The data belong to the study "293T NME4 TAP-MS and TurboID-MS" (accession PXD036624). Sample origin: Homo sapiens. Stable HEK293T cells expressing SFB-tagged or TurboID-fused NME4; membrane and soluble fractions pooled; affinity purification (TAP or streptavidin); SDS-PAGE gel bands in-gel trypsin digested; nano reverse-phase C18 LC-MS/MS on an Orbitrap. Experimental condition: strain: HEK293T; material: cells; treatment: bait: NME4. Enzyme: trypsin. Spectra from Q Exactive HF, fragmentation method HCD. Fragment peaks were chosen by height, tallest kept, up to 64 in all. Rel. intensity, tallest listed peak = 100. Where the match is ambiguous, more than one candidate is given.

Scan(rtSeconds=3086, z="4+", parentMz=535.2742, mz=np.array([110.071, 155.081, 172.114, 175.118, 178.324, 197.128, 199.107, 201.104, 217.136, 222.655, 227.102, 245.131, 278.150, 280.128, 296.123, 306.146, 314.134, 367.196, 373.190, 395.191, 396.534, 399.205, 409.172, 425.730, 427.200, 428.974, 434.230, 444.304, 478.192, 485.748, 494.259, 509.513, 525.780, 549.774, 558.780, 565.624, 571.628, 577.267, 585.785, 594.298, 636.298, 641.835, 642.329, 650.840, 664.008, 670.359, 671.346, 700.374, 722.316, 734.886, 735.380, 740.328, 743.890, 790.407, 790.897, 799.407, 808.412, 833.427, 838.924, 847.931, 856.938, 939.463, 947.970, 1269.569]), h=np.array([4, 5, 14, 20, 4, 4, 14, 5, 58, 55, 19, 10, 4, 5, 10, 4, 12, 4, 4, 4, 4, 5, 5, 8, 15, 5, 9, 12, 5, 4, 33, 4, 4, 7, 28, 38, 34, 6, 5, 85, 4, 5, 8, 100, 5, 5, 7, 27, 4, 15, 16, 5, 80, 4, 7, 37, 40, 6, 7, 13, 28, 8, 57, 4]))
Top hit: unassigned
Neutral mass: 2137.068 Da